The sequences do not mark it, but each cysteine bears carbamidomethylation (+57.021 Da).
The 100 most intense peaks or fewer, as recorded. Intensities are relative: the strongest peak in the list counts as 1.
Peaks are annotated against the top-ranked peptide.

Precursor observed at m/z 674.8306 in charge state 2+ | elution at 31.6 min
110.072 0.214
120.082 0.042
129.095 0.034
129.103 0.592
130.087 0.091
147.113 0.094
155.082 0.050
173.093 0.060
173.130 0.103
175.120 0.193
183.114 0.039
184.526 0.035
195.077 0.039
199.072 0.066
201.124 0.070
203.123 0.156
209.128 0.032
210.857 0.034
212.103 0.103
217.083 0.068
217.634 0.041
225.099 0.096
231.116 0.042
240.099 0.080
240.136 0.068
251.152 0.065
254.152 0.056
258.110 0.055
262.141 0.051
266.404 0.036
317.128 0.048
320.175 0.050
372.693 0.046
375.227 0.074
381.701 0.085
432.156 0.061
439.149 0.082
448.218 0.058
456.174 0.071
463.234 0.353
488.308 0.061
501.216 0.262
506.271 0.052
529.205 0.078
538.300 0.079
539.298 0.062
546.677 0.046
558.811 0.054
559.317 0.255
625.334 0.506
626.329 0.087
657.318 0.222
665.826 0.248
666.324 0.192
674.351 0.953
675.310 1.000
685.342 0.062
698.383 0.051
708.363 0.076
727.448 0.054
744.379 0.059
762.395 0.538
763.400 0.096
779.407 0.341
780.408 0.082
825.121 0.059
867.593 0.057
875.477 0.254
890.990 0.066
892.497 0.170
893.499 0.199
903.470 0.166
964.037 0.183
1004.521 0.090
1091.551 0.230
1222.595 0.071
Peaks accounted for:
175.120  y(1)
538.300  y(4)
625.334  y(5)
762.395  y(6)
381.701  y(6)^2+
875.477  y(7)
1004.521  y(8)
1091.551  y(9)
258.110  b(2)
744.379  y(6)-H2O
372.693  y(6)-H2O^2+
240.099  b(2)-H2O
456.174  b(4)-H2O
665.826  p-H2O^2+
110.072  immonium H
666.324  p-H2O^2+ isotope
763.400  y(6) isotope
Top candidate: QESELHSYLSR 0.99
Formula: C57H89N17O21; Calculated mass: 1347.6419 Da; Mass error: +3.5 ppm; Matched intensity: 28%; Cleavages seen: 7 of 10; Measured neutral mass: 1347.647 Da; Residues the ladder does not order: Q1-E2, Y8-S10

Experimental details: Organism: Homo sapiens. The experiment used HCD for fragmentation.